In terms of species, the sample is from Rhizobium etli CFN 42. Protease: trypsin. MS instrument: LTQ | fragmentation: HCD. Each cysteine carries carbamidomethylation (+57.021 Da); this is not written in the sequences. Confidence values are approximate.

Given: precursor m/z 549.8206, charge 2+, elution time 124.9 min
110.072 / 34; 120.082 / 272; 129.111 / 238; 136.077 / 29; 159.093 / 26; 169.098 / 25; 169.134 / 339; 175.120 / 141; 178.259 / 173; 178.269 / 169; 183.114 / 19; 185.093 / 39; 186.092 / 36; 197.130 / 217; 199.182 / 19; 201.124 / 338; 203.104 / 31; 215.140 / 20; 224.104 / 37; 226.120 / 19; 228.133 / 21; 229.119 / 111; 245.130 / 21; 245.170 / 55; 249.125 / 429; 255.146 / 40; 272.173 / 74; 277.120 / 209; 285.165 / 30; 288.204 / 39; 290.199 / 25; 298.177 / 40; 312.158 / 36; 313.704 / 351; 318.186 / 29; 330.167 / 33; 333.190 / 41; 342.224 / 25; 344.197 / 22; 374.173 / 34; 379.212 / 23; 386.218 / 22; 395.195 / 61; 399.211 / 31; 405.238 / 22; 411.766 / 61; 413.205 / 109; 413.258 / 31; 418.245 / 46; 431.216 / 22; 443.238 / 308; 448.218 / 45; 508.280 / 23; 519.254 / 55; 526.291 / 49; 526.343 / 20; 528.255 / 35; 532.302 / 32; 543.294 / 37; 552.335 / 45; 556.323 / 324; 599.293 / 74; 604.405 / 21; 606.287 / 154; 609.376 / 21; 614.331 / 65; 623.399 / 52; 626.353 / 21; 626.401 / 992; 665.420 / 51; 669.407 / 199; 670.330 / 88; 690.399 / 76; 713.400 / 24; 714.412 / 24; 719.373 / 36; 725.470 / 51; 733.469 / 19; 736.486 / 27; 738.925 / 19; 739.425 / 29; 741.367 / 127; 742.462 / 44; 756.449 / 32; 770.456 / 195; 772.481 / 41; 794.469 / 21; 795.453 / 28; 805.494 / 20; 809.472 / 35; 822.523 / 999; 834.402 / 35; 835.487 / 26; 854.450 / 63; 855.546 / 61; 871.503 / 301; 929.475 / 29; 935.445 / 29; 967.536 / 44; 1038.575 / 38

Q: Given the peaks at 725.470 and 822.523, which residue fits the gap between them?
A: They sit 97.053 apart, and that matches proline (P) (residue mass 97.053).

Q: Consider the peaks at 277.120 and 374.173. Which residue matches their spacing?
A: A difference of 97.053 is observed; it matches proline (P), residue mass 97.053.

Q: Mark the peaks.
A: y7 = 822.523, y5 = 626.401, a2 = 249.125, y5++ = 313.704, Imm-F = 120.082, b2 = 277.120, y1 = 175.120, y7++ = 411.766, y6 = 725.470, y2 = 288.204, b3 = 374.173, y5-NH3 = 609.376, y7-NH3 = 805.494

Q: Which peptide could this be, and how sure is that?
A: FEPVPQLLR [98%]
Likely co-fragmented peptide: DITTLLGNPR, 2+, precursor 550.31. Ions: b2 = 229.119, y2 = 272.173, b3 = 330.167, y3 = 386.218, b4 = 431.216, y4 = 443.238, y5 = 556.323, y6 = 669.407, y7 = 770.456, y8 = 871.503